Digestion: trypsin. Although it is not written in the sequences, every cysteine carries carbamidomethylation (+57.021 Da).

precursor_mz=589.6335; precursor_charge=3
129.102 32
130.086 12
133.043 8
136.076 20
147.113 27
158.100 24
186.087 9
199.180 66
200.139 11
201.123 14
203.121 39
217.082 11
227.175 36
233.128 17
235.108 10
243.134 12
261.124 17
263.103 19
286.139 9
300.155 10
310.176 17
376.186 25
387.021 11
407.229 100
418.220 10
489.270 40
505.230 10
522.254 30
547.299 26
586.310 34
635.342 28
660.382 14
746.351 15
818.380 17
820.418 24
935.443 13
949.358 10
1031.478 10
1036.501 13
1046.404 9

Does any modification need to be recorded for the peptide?
None.

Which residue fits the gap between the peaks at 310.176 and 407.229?
The gap equals 97.053 and corresponds to proline (P), which has a residue mass of 97.053.

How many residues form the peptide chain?
The peptide has 15 residues.

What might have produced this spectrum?
IIFDIETDGQIDPYK, 0.99

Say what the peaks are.
147.113: y1
310.176: y2
407.229: y3
522.254: y4
635.342: y5
820.418: y7
935.443: y8
1036.501: y9
227.175: b2
489.270: b4
129.102: y1-H2O
130.086: y1-NH3
505.230: y4-NH3
199.180: a2
186.087: internal GQ
217.082: internal TD
233.128: internal PY-CO
235.108: internal FD-CO
243.134: internal IE
261.124: internal PY
263.103: internal FD
376.186: internal IFD
136.076: Imm-Y

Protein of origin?
DNA-directed RNA polymerase subunit alpha (rpoA, P56001, Helicobacter pylori), residues 204 to 218.

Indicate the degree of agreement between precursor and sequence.
With a calculated m/z of 589.6331, the error comes to +0.7 ppm.

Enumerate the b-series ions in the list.
b2 and b4.

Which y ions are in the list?
y1, y2, y3, y4, y5, y7, y8 and y9.